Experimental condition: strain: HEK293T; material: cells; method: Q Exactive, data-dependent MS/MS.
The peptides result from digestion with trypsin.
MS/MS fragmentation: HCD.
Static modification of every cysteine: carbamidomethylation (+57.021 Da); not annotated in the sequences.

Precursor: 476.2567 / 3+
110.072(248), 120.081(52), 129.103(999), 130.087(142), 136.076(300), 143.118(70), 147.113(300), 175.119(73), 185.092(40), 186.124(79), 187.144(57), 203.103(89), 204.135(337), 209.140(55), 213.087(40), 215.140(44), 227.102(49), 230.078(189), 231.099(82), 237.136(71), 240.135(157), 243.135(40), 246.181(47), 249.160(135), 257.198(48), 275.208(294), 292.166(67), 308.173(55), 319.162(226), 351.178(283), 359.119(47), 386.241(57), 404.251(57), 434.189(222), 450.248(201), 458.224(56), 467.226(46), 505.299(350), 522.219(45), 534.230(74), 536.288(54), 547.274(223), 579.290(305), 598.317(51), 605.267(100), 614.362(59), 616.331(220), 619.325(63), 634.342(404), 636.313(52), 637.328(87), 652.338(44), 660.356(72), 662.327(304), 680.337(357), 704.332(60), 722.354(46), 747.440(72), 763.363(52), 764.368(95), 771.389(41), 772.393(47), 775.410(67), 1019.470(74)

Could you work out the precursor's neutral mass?
1425.748 Da, obtained as 3 × (m/z − 1.00728).

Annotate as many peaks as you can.
110.072 Imm-H, 129.103 y(1)-H2O, 130.087 y(1)-NH3, 147.113 y(1), 186.124 a(2), 187.144 int. TL-CO, 203.103 int. ET-CO, 209.140 int. HV-CO, 213.087 int. ET-H2O, 215.140 int. TL, 231.099 int. ET, 237.136 int. HV, 243.135 int. LE, 257.198 y(2)-H2O, 275.208 y(2), 351.178 b(3), 386.241 y(3)-H2O, 404.251 y(3), 450.248 b(4), 467.226 int. HVET, 505.299 y(4), 579.290 b(5), 598.317 y(10)-H2O^2, 616.331 y(5)-H2O, 634.342 y(5), 662.327 b(6)-H2O, 680.337 b(6), 775.410 b(7)-H2O

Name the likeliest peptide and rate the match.
* [Carbamyl]-GIHVETLETEKK (prob. 99%)

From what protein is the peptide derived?
Poly(A)-specific ribonuclease PARN (PARN, O95453), residues 224 to 235.

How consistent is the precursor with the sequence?
The m/z should be 476.2561 in theory, so the error is +1.3 ppm.

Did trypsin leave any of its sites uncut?
Yes; the enzyme missed 1, after K11.

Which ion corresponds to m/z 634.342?
It is y(5) at m/z 634.342: the last 5 residues (ETEKK), charge 1+.